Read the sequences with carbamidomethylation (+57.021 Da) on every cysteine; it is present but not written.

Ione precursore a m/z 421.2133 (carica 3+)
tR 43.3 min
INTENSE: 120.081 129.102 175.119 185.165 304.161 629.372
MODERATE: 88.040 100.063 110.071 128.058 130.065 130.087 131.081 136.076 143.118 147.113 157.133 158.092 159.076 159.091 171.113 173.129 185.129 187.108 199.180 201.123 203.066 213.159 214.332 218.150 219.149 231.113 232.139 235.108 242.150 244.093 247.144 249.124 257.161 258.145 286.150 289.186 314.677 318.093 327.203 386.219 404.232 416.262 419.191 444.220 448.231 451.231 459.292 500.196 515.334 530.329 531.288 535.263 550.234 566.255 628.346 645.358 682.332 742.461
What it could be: {"SDDVTVDAGLAAK": "secure"}
Modifications: none; Formula: C52H88N14O22; Calculated monoisotopic mass: 1260.6198 Da; Precursor error: -1.3 ppm; Matched intensity: 22%; Backbone bonds with an ion: 8 of 12; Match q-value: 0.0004; Protein match: Annexin (DPMN_098065, A0A9D4R6A9); Location: 171-183; Neutral mass: 1260.618 Da
Marked peaks: 147.113 -> y1 +K; 218.150 -> y2 +A; 289.186 -> y3 +A; 459.292 -> y5 +GL; 530.329 -> y6 +A; 645.358 -> y7 +D; 203.066 -> b2 +SD; 318.093 -> b3 +D; 129.102 -> y1-H2O; 130.087 -> y1-NH3; 201.123 -> y2-NH3; 500.196 -> b5-H2O; 88.040 -> immonium D

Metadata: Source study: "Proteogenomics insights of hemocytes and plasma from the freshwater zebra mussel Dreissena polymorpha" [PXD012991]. Source organism: Dreissena polymorpha. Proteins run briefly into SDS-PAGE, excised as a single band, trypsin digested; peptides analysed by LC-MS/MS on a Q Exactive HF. The digesting enzyme was trypsin.